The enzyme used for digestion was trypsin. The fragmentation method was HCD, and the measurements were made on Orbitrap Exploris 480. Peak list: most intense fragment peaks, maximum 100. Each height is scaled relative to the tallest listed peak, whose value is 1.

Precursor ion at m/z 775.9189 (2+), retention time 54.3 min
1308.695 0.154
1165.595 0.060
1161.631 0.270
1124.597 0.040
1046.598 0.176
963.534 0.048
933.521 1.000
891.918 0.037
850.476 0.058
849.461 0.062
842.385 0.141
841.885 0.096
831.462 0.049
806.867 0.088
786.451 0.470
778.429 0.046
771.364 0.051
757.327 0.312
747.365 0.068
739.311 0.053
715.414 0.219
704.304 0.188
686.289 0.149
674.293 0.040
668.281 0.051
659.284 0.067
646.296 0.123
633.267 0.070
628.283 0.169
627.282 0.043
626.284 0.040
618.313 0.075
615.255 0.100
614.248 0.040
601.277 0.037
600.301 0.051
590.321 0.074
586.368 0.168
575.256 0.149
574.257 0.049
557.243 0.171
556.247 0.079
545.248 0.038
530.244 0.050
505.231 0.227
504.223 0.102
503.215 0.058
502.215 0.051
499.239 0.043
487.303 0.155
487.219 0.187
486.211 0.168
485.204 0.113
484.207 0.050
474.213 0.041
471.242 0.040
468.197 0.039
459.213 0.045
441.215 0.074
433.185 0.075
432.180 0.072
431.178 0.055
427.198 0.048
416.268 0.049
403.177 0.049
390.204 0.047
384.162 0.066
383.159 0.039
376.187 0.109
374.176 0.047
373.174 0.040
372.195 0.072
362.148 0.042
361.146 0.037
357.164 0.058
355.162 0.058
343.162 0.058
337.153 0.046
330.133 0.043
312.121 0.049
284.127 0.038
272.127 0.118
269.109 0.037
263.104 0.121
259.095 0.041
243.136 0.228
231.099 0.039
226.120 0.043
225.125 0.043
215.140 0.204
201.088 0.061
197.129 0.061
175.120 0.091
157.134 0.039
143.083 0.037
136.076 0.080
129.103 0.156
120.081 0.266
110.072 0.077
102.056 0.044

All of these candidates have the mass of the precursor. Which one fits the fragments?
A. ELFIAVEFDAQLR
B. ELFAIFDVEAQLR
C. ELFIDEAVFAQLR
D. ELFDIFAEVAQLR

Answer: D

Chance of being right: 0.99
Marked peaks: y8 933.52, y7 786.45, y10 1161.63, imm F 120.08, b2 243.14, b4 505.23, y6 715.41, a2 215.14, b4-H2O 487.22, y9 1046.60, y5 586.37, y4 487.30, y11 1308.70, internal FD 263.10, internal LFD 376.19, y1 175.12, b5 618.31, a5 590.32, b3-H2O 372.20, b6-H2O 747.37, internal AE 201.09, b5-H2O 600.30, y3 416.27, b3 390.20, a1 102.06, b2-H2O 225.13